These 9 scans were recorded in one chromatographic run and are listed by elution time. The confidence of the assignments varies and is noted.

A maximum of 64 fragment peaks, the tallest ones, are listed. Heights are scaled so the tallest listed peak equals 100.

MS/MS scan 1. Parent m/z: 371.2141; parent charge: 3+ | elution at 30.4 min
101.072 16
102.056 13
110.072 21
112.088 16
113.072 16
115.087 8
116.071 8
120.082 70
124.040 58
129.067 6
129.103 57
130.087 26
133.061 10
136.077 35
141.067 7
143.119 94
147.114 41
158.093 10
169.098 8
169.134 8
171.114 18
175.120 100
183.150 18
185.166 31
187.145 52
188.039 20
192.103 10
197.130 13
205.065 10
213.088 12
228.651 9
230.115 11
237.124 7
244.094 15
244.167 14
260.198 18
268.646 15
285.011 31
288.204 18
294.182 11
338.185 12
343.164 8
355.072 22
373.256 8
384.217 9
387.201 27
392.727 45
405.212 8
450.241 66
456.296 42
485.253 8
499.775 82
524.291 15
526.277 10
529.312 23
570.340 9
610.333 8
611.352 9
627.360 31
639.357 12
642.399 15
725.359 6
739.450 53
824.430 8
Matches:
- IVC(cam)KHWLR (confidence 0.90)
- IVDQIRPDR (confidence 0.05)
The evidence is split between these peptides.
Source protein: mRNA 3'-end-processing protein YTH1 (YTH1, Q59T36)
Neutral mass: 1110.620 Da
Stretches of unproven order: H5-W6
Labelled peaks under the best match:
101.072 16 ?
102.056 13 ?
110.072 21 H immonium
112.088 16 R-17 immonium
113.072 16 ?
115.087 8 ?
116.071 8 ?
120.082 70 ?
124.040 58 ?
129.067 6 ?
129.103 57 ?
130.087 26 ?
133.061 10 ?
136.077 35 ?
141.067 7 ?
143.119 94 ?
147.114 41 ?
158.093 10 y(1)-17
169.098 8 ?
169.134 8 ?
171.114 18 ?
175.120 100 y(1)
183.150 18 ?
185.166 31 a(2)
187.145 52 ?
188.039 20 ?
192.103 10 ?
197.130 13 ?
205.065 10 ?
213.088 12 ?
228.651 9 ?
230.115 11 ?
237.124 7 ?
244.094 15 ?
244.167 14 ?
260.198 18 ?
268.646 15 ?
285.011 31 ?
288.204 18 y(2)
294.182 11 ?
338.185 12 ?
343.164 8 ?
355.072 22 ?
373.256 8 ?
384.217 9 ?
387.201 27 ?
392.727 45 ?
405.212 8 ?
450.241 66 y(6)^2+
456.296 42 ?
485.253 8 ?
499.775 82 y(7)^2+
524.291 15 ?
526.277 10 ?
529.312 23 ?
570.340 9 ?
610.333 8 ?
611.352 9 y(4)
627.360 31 ?
639.357 12 ?
642.399 15 ?
725.359 6 ?
739.450 53 y(5)
824.430 8 b(6)

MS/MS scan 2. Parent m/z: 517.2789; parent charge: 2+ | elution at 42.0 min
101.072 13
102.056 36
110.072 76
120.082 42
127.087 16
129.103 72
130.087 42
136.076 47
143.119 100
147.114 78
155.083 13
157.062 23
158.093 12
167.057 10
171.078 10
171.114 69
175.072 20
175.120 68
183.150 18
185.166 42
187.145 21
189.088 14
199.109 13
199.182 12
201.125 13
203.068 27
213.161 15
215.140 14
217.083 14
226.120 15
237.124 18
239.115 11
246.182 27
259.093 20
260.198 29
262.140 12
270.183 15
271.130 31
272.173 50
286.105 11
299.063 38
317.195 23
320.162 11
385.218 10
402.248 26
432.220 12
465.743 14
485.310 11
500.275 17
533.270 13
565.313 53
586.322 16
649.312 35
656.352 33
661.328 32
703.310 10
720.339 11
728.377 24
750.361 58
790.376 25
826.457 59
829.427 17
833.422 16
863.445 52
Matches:
- AVLTSC(cam)NLR (confidence 0.90)
Source protein: Cwt1p (CWT1, Q59M50)
Neutral mass: 1032.543 Da
Stretches of unproven order: A1-V2, S5-C6, N7-L8
Labelled peaks:
101.072 13 ?
102.056 36 ?
110.072 76 ?
120.082 42 ?
127.087 16 ?
129.103 72 ?
130.087 42 ?
136.076 47 ?
143.119 100 a(2)
147.114 78 ?
155.083 13 ?
157.062 23 ?
158.093 12 y(1)-17
167.057 10 ?
171.078 10 ?
171.114 69 b(2)
175.072 20 ?
175.120 68 y(1)
183.150 18 ?
185.166 42 ?
187.145 21 ?
189.088 14 ?
199.109 13 ?
199.182 12 ?
201.125 13 ?
203.068 27 ?
213.161 15 ?
215.140 14 ?
217.083 14 ?
226.120 15 ?
237.124 18 ?
239.115 11 ?
246.182 27 ?
259.093 20 ?
260.198 29 ?
262.140 12 ?
270.183 15 ?
271.130 31 ?
272.173 50 ?
286.105 11 ?
299.063 38 ?
317.195 23 ?
320.162 11 ?
385.218 10 y(3)-17
402.248 26 y(3)
432.220 12 ?
465.743 14 ?
485.310 11 ?
500.275 17 ?
533.270 13 ?
565.313 53 ?
586.322 16 ?
649.312 35 y(5)
656.352 33 ?
661.328 32 ?
703.310 10 ?
720.339 11 ?
728.377 24 ?
750.361 58 y(6)
790.376 25 ?
826.457 59 ?
829.427 17 ?
833.422 16 ?
863.445 52 y(7)

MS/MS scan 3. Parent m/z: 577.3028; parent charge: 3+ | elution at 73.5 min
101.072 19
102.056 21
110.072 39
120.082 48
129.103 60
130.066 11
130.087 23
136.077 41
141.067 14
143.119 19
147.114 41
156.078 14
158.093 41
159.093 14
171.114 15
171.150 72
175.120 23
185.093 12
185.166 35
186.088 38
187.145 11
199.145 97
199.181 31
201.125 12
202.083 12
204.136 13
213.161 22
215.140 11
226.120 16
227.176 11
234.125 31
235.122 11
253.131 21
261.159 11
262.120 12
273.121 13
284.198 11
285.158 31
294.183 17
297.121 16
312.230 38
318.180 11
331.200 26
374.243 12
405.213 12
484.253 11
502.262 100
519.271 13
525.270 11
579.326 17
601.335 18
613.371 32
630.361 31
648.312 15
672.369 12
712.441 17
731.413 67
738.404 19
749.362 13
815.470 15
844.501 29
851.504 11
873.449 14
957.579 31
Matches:
- NAVSGIASGVSNAVPSGNK as its M+1 isotope (confidence 0.90)
Neutral mass: 1728.887 Da (M+1 peak)
Stretches of unproven order: N1-A2, S4-V10, S11-N12
Labelled peaks:
101.072 19 ?
102.056 21 ?
110.072 39 ?
120.082 48 ?
129.103 60 y(1)-18
130.066 11 ?
130.087 23 y(1)-17
136.077 41 ?
141.067 14 ?
143.119 19 ?
147.114 41 y(1)
156.078 14 ?
158.093 41 a(2)
159.093 14 ?
171.114 15 ?
171.150 72 ?
175.120 23 ?
185.093 12 ?
185.166 35 ?
186.088 38 b(2)
187.145 11 ?
199.145 97 ?
199.181 31 ?
201.125 12 ?
202.083 12 ?
204.136 13 ?
213.161 22 ?
215.140 11 ?
226.120 16 ?
227.176 11 ?
234.125 31 ?
235.122 11 ?
253.131 21 ?
261.159 11 y(2)
262.120 12 ?
273.121 13 int SNA
284.198 11 ?
285.158 31 b(3)
294.183 17 ?
297.121 16 ?
312.230 38 ?
318.180 11 y(3)
331.200 26 ?
374.243 12 ?
405.213 12 y(4)
484.253 11 y(5)-18
502.262 100 y(5)
519.271 13 ?
525.270 11 b(6)-17
579.326 17 ?
601.335 18 y(6)
613.371 32 ?
630.361 31 ?
648.312 15 ?
672.369 12 y(7)
712.441 17 ?
731.413 67 ?
738.404 19 ?
749.362 13 ?
815.470 15 ?
844.501 29 ?
851.504 11 ?
873.449 14 y(9)
957.579 31 ?

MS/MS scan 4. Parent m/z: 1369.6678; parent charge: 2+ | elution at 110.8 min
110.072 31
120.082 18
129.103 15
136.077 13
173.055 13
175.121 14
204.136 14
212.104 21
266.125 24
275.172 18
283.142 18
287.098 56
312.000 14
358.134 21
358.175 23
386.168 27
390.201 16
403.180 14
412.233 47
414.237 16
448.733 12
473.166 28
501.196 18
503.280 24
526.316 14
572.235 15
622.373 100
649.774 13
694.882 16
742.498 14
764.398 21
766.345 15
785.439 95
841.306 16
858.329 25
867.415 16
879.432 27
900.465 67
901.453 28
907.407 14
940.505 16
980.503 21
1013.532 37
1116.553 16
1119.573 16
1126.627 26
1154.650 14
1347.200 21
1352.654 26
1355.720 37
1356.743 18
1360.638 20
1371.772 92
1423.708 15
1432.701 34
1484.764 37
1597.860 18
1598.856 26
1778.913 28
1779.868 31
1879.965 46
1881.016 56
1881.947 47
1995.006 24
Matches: unknown
Neutral mass: 2737.321 Da
Seems to contain ions of: GDNVDQNDPNALETQLIDYPLHQK (2+, m/z 1369.17): b(2) 173.055, y(2) 275.172, b(3) 287.098, b(4) 386.168, y(3) 412.233, b(5) 501.196, y(9) 1126.627, y(13) 1597.860, y(17) 1995.006

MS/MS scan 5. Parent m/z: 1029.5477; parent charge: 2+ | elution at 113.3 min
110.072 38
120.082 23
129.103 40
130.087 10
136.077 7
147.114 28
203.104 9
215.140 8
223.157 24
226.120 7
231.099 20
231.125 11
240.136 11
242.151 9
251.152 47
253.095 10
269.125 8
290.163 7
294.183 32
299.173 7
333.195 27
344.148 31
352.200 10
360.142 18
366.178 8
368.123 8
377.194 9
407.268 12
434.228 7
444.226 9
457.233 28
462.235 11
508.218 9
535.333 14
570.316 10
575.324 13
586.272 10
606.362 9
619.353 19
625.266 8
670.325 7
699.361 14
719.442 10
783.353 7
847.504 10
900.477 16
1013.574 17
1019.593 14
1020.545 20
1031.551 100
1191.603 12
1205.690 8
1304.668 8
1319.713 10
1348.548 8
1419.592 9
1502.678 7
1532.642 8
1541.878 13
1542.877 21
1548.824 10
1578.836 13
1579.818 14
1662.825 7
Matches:
- EKHDDLNSVTAGALAGALFK as its M+1 isotope (confidence 0.90)
Neutral mass: 2057.081 Da (M+1 peak)
Stretches of unproven order: E1-K2, H3-D5, S8-V9, T10-A11, G12-A13, G16-A17
Labelled peaks:
110.072 38 H immonium
120.082 23 F immonium
129.103 40 y(1)-18
130.087 10 y(1)-17
136.077 7 ?
147.114 28 y(1)
203.104 9 ?
215.140 8 ?
223.157 24 ?
226.120 7 ?
231.099 20 ?
231.125 11 ?
240.136 11 b(2)-18
242.151 9 int GAL
251.152 47 ?
253.095 10 ?
269.125 8 ?
290.163 7 ?
294.183 32 y(2)
299.173 7 ?
333.195 27 ?
344.148 31 int DDL
352.200 10 ?
360.142 18 ?
366.178 8 ?
368.123 8 int HDD
377.194 9 b(3)-18
407.268 12 y(3)
434.228 7 ?
444.226 9 ?
457.233 28 ?
462.235 11 ?
508.218 9 ?
535.333 14 y(5)
570.316 10 ?
575.324 13 ?
586.272 10 ?
606.362 9 y(6)
619.353 19 ?
625.266 8 b(5)
670.325 7 ?
699.361 14 ?
719.442 10 y(7)
783.353 7 ?
847.504 10 y(9)
900.477 16 y(18)^2+
1013.574 17 ?
1019.593 14 y(11)
1020.545 20 ?
1031.551 100 ?
1191.603 12 ?
1205.690 8 y(13)
1304.668 8 ?
1319.713 10 y(14)
1348.548 8 ?
1419.592 9 ?
1502.678 7 ?
1532.642 8 ?
1541.878 13 ?
1542.877 21 ?
1548.824 10 ?
1578.836 13 ?
1579.818 14 ?
1662.825 7 ?

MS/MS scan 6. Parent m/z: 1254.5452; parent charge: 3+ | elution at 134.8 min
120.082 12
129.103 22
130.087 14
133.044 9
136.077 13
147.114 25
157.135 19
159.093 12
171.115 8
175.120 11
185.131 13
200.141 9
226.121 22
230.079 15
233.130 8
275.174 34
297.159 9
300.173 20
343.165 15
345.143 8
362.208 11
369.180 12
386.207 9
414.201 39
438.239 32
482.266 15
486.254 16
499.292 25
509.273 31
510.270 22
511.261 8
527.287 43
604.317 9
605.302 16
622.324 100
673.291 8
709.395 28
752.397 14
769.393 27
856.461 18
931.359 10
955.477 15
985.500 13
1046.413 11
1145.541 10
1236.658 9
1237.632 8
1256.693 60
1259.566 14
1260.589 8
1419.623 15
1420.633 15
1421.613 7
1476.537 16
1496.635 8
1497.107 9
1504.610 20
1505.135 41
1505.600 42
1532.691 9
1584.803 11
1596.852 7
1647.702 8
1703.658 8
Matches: no confident match
Neutral mass: 3760.614 Da

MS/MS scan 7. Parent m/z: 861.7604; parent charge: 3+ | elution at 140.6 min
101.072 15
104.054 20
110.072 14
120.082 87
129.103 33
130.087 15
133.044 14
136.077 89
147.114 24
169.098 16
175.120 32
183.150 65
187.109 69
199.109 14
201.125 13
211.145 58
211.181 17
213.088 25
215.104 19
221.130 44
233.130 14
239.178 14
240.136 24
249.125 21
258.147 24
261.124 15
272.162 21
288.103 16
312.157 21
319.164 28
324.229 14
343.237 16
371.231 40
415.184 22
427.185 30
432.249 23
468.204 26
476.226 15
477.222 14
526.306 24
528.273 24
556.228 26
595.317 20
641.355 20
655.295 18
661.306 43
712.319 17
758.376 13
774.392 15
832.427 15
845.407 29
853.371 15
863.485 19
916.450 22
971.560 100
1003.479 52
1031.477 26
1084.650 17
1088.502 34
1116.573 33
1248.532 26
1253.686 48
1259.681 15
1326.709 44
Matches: no confident match
Neutral mass: 2582.259 Da
Seems to contain ions of: DVPDVDEVGATSAPLLSASYYIGDK (3+, m/z 861.43): y(1) 147.114, b(2) 215.104, b(3) 312.157, y(3) 319.164, b(4) 427.185, y(6) 758.376, y(7) 845.407, y(9) 1003.479

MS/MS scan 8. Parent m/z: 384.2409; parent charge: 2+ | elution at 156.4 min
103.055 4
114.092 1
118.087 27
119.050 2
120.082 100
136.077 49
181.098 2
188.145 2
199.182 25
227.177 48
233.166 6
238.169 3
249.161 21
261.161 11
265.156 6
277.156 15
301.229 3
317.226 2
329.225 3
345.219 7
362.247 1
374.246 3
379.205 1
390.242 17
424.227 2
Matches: none found
Neutral mass: 766.467 Da

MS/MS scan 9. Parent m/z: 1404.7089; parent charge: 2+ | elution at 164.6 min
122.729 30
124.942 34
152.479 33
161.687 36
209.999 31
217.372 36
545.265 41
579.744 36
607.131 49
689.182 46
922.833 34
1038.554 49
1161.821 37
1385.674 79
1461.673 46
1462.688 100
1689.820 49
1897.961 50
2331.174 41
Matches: not identified
Neutral mass: 2807.403 Da

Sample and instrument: The sample was obtained from Candida albicans. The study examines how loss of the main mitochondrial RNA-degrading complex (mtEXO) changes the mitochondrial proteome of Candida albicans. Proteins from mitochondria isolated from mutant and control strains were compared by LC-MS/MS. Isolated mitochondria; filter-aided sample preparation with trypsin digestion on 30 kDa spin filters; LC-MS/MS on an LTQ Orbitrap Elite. Recorded for this sample: material: isolated mitochondria; extract: FASP trypsin digest. The digest was prepared with trypsin. The fragmentation method was HCD, and the measurements were made on LTQ Orbitrap Elite.